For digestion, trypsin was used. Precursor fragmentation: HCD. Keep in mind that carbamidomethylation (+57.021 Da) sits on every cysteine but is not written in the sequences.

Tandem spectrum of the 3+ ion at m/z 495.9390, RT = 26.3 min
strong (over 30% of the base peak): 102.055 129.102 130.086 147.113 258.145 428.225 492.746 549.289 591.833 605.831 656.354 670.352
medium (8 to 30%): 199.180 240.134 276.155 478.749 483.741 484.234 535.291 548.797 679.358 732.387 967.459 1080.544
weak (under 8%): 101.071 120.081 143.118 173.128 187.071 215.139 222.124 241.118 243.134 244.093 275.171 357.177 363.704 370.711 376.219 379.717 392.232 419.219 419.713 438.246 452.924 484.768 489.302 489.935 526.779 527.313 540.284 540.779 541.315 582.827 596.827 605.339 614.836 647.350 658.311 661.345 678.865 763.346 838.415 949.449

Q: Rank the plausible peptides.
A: EGLRQRDELIEK
Match probability: 99%
Not ruled out: nothing close

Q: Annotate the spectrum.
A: b8++ at 492.746; y1-H2O+ at 129.102; y1-NH3+ at 130.086; b9++ at 549.289; b7++ at 428.225; y1+ at 147.113; b11++ at 670.352; b10++ at 605.831; y2-H2O+ at 258.145; a1+ at 102.055; b8-H2O++ at 483.741; b8-NH3+ at 967.459; b8-NH3++ at 484.234; y2+ at 276.155; b9-NH3+ at 1080.544; b7-H2O++ at 419.219; b9-NH3++ at 540.779; b9-H2O++ at 540.284; b6++ at 370.711; b7-NH3+ at 838.415; int(EL-CO) at 215.139; b11-H2O++ at 661.345; int(EL) at 243.134; precursor-H2O+++ at 489.935; b2+ at 187.071; b7-NH3++ at 419.713; y11+++ at 452.924; immonium Q at 101.071; b4-H2O+ at 438.246; b10-H2O++ at 596.827